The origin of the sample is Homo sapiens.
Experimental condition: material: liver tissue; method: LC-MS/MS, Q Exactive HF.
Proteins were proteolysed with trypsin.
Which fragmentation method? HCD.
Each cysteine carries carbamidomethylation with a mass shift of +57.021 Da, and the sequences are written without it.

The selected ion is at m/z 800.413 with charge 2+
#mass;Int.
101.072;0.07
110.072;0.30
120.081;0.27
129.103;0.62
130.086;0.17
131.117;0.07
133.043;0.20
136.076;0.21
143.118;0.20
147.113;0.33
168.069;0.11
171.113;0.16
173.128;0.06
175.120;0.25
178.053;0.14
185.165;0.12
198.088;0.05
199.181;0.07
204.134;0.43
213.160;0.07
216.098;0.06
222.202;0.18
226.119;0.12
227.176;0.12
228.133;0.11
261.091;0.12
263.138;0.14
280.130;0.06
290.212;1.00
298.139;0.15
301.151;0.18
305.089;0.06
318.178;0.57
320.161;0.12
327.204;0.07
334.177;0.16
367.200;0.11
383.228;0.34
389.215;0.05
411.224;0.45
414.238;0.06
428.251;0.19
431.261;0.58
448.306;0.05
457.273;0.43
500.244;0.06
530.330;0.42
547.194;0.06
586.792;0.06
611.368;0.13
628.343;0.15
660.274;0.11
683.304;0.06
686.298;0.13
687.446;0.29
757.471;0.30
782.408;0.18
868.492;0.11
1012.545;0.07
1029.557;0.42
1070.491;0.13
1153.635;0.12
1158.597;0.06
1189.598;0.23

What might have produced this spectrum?
(-17.03)-QSVLCGSQNIVLNGK (prob. 0.99)

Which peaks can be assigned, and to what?
101.072 immonium Q
129.103 y1-H2O
130.086 y1-NH3
133.043 immonium C(cam)
147.113 y1
204.134 y2
280.130 b3-H2O
298.139 b3
301.151 y3-NH3
305.089 CGS internal
318.178 y3
327.204 NIV internal
383.228 a4
411.224 b4
414.238 y4-NH3
431.261 y4
530.330 y5
586.792 y11-NH3^2
868.492 y8-NH3
1012.545 y10-NH3
1070.491 b10
1189.598 y11

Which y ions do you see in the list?
y1, y2, y3, y4, y5 and y11.

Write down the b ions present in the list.
b3, b4 and b10.

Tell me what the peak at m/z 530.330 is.
Identity of m/z 530.330: y5 - the last 5 residues (VLNGK), charge 1+.